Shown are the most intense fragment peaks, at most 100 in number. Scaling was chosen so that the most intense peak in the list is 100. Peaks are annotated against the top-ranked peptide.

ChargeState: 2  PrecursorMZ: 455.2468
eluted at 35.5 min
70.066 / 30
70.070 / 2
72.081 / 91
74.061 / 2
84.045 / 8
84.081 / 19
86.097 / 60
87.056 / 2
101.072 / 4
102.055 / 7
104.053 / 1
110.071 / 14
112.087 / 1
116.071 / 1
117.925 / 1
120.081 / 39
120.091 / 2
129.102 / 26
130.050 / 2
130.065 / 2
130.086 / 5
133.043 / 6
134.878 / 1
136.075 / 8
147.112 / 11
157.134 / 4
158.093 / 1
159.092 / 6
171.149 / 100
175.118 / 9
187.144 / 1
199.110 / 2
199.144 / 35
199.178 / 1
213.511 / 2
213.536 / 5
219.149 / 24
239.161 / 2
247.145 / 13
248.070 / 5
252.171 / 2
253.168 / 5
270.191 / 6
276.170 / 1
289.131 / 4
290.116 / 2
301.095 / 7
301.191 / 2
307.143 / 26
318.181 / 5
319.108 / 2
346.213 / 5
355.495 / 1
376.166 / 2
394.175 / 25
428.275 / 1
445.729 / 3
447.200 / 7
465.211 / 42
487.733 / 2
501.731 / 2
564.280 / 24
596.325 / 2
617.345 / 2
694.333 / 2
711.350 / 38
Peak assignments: Imm-V 72.081; Imm-K-NH3 84.081; Imm-F 120.081; y1-H2O 129.102; y1-NH3 130.086; Imm-C(cam) 133.043; y1 147.112; a2 171.149; b2 199.144; int. VF-CO 219.149; int. VF 247.145; int. SC[+57.0215] 248.070; y2-H2O 289.131; y2-NH3 290.116; int. ASC[+57.0215]-H2O 301.095; y2 307.143; int. FVA 318.181; int. ASC[+57.0215] 319.108; b3 346.213; y3-H2O 376.166; y3 394.175; y4-H2O 447.200; y4 465.211; y5 564.280; y6 711.350
Best hit: VVFVASC[+57.0215]K
Estimated probability: 99%
Competing matches: n/a
Modified residues: carbamidomethylation on C7
Theoretical neutral mass: 908.4790 Da
Explained intensity: 73%
Bonds covered: 6 of 7
Precursor neutral mass: 908.479 Da
Residues whose order the peaks leave open: none

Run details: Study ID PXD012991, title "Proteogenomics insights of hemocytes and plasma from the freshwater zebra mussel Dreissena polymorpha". The sample was obtained from Dreissena polymorpha. Digest: trypsin. What were the spectra measured on? Q Exactive.